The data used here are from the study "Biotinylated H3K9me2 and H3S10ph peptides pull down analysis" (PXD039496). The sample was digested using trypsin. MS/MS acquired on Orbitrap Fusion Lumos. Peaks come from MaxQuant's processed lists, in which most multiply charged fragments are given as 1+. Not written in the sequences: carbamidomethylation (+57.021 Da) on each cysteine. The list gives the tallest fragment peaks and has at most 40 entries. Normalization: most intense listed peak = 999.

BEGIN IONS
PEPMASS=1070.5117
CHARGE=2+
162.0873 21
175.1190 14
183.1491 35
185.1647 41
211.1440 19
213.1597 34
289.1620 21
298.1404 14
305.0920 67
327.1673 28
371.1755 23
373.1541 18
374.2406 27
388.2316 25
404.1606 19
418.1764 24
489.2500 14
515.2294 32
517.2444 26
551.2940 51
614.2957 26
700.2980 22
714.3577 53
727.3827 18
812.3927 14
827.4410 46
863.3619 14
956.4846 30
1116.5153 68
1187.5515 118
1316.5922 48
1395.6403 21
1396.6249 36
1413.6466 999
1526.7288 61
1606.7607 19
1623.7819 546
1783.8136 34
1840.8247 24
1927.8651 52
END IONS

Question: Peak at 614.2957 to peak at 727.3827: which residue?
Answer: The distance between the peaks is 113.0870, which fits the residue mass of leucine or isoleucine (L/I), 113.0841.

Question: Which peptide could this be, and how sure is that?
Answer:
  IVSGCPLPEACELYYVNR 0.99

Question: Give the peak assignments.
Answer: {"y1": 175.1190, "int. PL-CO": 183.1491, "a2": 185.1647, "int. PL": 211.1440, "b2": 213.1597, "y2": 289.1620, "int. PEA": 298.1404, "int. SGC": 305.0920, "int. CPL": 371.1755, "y3": 388.2316, "int. VSGC": 404.1606, "a5": 489.2500, "b5": 517.2444, "y4": 551.2940, "b6": 614.2957, "int. PEACEL": 700.2980, "y5": 714.3577, "b7": 727.3827, "y13++": 812.3927, "y6": 827.4410, "y7": 956.4846, "y8": 1116.5153, "y9": 1187.5515, "y10": 1316.5922, "y11-H2O": 1395.6403, "y11-NH3": 1396.6249, "y11": 1413.6466, "y12": 1526.7288, "y13-NH3": 1606.7607, "y13": 1623.7819, "y14": 1783.8136, "y15": 1840.8247, "y16": 1927.8651}

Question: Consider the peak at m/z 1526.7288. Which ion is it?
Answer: The peak at m/z 1526.7288 comes from y12, that is, the last 12 residues (LPEACELYYVNR), charge 1+.

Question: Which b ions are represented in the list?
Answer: b2, b5, b6 and b7.

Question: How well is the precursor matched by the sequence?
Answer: Taking 1070.5137 as the calculated m/z, the error equals -1.9 ppm.